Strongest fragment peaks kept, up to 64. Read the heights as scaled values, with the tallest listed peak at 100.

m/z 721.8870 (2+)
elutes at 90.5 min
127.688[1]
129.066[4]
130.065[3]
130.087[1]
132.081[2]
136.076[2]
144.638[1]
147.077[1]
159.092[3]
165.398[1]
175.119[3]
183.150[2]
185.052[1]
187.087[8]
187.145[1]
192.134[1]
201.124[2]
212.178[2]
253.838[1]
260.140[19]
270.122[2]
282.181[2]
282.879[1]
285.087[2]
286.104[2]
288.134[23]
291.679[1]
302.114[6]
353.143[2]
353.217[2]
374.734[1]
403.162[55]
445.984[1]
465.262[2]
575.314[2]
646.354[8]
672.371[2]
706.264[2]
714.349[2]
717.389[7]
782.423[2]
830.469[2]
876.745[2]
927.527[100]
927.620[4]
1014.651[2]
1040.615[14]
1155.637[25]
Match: TWDLPLAALESAR, 99%
Mods: none; Molecular formula: C65H103N17O20; Theoretical neutral mass: 1441.7565 Da; Mass error: +2.0 ppm; Explained intensity: 81%; Bonds covered: 8 of 12; Precursor neutral mass: 1441.759 Da; Residues whose order the peaks leave open: T1-W2, L9-A12
Ions assigned: y9 at 927.527; b3 at 403.162; y11 at 1155.637; b2 at 288.134; a2 at 260.140; y10 at 1040.615; y6 at 646.354; y7 at 717.389; WD internal at 302.114; y1 at 175.119; imm W at 159.092; PLA internal at 282.181; y5 at 575.314; y8 at 830.469; PLAA internal at 353.217; b2-H2O at 270.122

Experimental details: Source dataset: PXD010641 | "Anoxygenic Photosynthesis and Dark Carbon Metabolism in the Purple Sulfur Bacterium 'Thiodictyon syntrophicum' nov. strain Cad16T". The origin of the sample is Candidatus Thiodictyon syntrophicum str. Cad16. Experimental condition: strain: Cad16T; genome: GCA_002813775.1; material: cells from in situ dialysis bag culture; medium: autotrophic Pfennig's medium II; setting: Lake Cadagno chemocline, in situ. Proteolysis was carried out with trypsin. Fragmentation: HCD; instrument: Q Exactive.